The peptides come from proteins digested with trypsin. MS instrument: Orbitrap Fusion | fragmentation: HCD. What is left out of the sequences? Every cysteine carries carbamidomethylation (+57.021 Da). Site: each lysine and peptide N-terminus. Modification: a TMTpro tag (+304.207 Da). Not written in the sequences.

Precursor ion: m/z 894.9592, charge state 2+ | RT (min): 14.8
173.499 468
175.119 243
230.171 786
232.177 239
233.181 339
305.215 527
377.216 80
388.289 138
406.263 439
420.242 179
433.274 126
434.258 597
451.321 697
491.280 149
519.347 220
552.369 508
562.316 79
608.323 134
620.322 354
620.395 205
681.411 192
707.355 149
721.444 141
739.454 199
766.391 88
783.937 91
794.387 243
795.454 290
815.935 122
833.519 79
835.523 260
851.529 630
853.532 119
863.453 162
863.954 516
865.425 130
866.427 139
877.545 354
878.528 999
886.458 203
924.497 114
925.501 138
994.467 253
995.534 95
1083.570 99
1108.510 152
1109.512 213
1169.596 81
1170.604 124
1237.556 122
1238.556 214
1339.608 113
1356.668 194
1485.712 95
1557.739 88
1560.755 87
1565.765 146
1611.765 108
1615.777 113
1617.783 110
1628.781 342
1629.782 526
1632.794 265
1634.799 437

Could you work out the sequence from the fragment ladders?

The precursor at m/z 894.9592 with charge 2+ has a neutral mass of 1787.904 Da.

y ladder (C-terminus first), start = water + proton (19.018):
y1 451.321: +432.303 = K(+304.21)
y2 552.369: +101.048 = T
y3 681.411: +129.042 = E
y4 795.454: +114.043 = N
y5 924.497: +129.043 = E
y6 995.534: +71.037 = A
y8 1169.596: +174.062 = a mass that would fit S + S
MH+ minus the last y ion: 619.32 = a gap that could be E + W, after taking off the terminal +304.21

b ions in order from the N-terminus, measured from a proton (1.007):
b1 434.258: +433.251 = E with the terminal +304.21
b2 491.280: +57.022 = G
b3 620.322: +129.042 = E
b4 707.355: +87.033 = S
b5 794.387: +87.032 = S
b6 865.425: +71.038 = A
b7 994.467: +129.042 = E
b8 1108.510: +114.043 = N
b9 1237.556: +129.046 = E
Subtract the last b ion from the whole peptide (MH+, less water): 533.34 = a gap that could be K(+304.21) + T

Matched to EGESSAENETK, 1787.903 Da calc.

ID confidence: almost certain
Peak annotations: intact tag (305.22) | a1 (406.26) | b1 (434.26) | y1 (451.32) | b2 (491.28) | y2 (552.37) | b3 (620.32) | y3 (681.41) | b4 (707.36) | a5 (766.39) | b5 (794.39) | y4 (795.45) | b6 (865.43) | b6+i (866.43) | y5 (924.50) | b7 (994.47) | y6 (995.53) | b8 (1108.51) | y8 (1169.60) | b9 (1237.56)